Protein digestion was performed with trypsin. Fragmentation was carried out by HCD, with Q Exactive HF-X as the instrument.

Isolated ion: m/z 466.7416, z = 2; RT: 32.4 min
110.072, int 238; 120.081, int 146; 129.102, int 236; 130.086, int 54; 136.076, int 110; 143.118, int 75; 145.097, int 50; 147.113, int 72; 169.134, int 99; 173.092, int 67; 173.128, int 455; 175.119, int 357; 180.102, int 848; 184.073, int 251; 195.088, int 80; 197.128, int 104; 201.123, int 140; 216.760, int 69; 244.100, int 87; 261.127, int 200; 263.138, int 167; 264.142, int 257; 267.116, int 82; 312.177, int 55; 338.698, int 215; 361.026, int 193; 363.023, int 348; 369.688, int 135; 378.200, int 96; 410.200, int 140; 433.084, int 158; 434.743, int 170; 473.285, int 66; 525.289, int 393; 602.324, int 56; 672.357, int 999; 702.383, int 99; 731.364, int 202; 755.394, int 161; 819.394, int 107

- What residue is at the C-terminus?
  Arginine (R)

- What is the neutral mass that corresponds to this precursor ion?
  931.469 Da, calculated as (m/z − 1.00728) × 2.

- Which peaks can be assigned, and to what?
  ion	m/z
y1	175.119
y2	312.177
y5	525.289
y6	672.357
y7	819.394
y7^2	410.200
b2	261.127
y7-CH4SO	755.394
y7-CH4SO^2	378.200
b2-CH4SO	197.128
precursor-CH4SO^2	434.743
imm. H	110.072
imm. F	120.081

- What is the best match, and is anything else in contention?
  IM[+15.9949]FGGVHR, 0.99

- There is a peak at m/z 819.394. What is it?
  The ion y7 accounts for m/z 819.394: the last 7 residues (MFGGVHR), charge 1+.

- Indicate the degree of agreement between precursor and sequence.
  Calculation gives m/z 466.7422, hence an error of -1.2 ppm.